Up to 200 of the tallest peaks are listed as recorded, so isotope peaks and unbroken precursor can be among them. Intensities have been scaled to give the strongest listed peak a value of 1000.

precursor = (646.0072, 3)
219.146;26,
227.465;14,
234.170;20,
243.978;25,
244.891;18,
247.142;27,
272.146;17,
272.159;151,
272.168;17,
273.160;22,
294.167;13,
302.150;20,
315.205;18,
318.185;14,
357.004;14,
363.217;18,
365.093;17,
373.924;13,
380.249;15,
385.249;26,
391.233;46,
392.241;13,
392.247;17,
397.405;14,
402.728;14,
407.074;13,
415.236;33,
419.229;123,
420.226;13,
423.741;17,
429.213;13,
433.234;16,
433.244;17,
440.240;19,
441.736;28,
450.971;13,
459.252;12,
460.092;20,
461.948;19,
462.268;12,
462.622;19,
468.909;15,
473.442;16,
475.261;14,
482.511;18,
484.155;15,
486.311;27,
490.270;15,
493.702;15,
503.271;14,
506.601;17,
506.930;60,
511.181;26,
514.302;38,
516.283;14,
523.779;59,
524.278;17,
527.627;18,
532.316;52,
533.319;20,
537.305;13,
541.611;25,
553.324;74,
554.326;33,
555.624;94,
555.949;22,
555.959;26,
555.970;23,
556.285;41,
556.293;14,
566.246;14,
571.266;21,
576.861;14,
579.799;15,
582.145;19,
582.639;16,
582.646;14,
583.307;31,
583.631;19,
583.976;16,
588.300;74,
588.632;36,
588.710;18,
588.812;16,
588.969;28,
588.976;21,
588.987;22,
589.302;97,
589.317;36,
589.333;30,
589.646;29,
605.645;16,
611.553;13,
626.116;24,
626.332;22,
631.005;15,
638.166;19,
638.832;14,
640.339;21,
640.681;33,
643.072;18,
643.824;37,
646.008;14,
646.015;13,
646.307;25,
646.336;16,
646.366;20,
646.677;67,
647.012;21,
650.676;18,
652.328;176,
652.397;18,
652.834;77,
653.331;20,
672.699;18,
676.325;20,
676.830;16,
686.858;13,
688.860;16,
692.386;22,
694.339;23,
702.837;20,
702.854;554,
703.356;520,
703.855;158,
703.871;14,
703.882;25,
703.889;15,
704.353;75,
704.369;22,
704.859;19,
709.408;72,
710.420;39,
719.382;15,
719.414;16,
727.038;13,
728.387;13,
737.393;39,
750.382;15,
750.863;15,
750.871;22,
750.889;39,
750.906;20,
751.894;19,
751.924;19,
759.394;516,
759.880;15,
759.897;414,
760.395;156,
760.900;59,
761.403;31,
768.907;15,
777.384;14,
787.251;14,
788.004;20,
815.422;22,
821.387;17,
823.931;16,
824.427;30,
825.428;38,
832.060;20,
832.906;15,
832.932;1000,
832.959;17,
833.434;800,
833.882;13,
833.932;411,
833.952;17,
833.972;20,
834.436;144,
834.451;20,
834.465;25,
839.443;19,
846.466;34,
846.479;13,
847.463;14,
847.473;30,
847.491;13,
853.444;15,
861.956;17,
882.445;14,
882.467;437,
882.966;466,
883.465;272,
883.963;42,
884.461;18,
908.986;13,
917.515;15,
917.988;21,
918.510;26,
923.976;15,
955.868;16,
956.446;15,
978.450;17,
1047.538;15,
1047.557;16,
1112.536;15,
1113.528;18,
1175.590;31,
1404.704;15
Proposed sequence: TAVFITQEEAHGVLHRQ, probability 0.99
Formula: C85H134N26O26; Error: +1.8 ppm; Matched intensity: 73%; Bonds covered: 14 of 16; Order taken from the database: H15-Q17
Fragment annotation:
247.142,int VF
272.159,b(3)
273.160,b(3) iso1
294.167,int HR
318.185,y(5)-NH3++
391.233,a(4)
419.229,b(4)
423.741,y(7)++
440.240,y(3)
459.252,y(8)++
490.270,int FITQ
514.302,b(5)-H2O
523.779,y(9)++
524.278,y(9)++ iso1
532.316,b(5)
533.319,b(5) iso1
553.324,y(4)
554.326,y(4) iso1
555.624,y(14)+++
555.959,y(14)+++ iso1
556.293,y(14)+++ iso2
588.300,y(10)++
640.339,parent-NH3+++
643.824,y(11)-NH3++
646.008,parent+++
646.336,parent+++ iso1
652.328,y(11)++
652.397,y(5)
652.834,y(11)++ iso1
653.331,y(11)++ iso2
692.386,y(6)-NH3
694.339,y(12)-NH3++
702.854,y(12)++
703.356,y(12)++ iso1
703.855,y(12)++ iso2
709.408,y(6)
750.382,y(13)-H2O++
750.889,y(13)-NH3++
759.394,y(13)++
759.897,y(13)++ iso1
760.395,y(13)++ iso2
760.900,y(13)++ iso3
823.931,y(14)-H2O++
824.427,y(14)-NH3++
832.932,y(14)++
833.434,y(14)++ iso1
833.932,y(14)++ iso2
834.436,y(14)++ iso3
846.466,y(7)
847.463,y(7) iso1
847.473,y(7) iso1
882.467,y(15)++
882.966,y(15)++ iso1
883.465,y(15)++ iso2
883.963,y(15)++ iso3
908.986,y(16)-H2O++
917.515,y(8)
917.988,y(16)++
1175.590,y(10)
1404.704,y(12)

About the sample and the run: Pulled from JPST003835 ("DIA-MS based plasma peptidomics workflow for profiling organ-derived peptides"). Biological source: Mus musculus. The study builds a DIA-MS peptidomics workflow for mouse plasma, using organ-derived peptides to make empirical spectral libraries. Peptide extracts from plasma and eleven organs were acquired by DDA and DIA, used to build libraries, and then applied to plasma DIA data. The sample: material: plasma; extract: endogenous peptide extract. No enzymatic digestion preceded the measurement of these peptides. Acquisition was done on timsTOF HT.